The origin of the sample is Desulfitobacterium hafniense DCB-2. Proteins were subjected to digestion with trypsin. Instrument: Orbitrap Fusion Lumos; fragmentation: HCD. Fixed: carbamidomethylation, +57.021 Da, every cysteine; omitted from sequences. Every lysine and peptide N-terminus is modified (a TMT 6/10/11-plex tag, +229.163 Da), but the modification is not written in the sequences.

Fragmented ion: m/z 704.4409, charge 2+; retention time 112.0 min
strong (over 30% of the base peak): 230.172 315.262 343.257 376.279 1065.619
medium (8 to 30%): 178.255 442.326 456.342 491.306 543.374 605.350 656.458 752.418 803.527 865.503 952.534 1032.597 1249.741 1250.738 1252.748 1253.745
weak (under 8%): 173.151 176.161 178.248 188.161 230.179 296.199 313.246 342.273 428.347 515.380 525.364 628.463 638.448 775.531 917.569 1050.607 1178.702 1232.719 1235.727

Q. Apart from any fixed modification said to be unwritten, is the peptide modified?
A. Negative.

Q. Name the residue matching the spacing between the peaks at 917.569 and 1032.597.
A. The distance between the peaks is 115.028, which fits the residue mass of aspartate (D), 115.027.

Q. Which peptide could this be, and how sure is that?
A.
#1 ILSLFNDK [99%]

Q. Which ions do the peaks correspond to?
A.
- 230.17: tag ion
- 343.26: b1
- 376.28: y1
- 315.26: a1
- 1065.62: y7
- 543.37: b3
- 952.53: y6
- 752.42: y4
- 456.34: b2
- 1032.60: b7
- 605.35: y3
- 656.46: b4
- 865.50: y5
- 803.53: b5
- 491.31: y2
- 917.57: b6
- 638.45: b4-H2O
- 628.46: a4
- 525.36: b3-H2O
- 428.35: a2
- 775.53: a5
- 515.38: a3

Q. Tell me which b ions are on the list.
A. b1, b2, b3, b4, b5, b6 and b7.

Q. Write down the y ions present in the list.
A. y1, y2, y3, y4, y5, y6 and y7.

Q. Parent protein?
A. Cytidylate kinase (cmk, B8G2Q5), residues 214 to 221.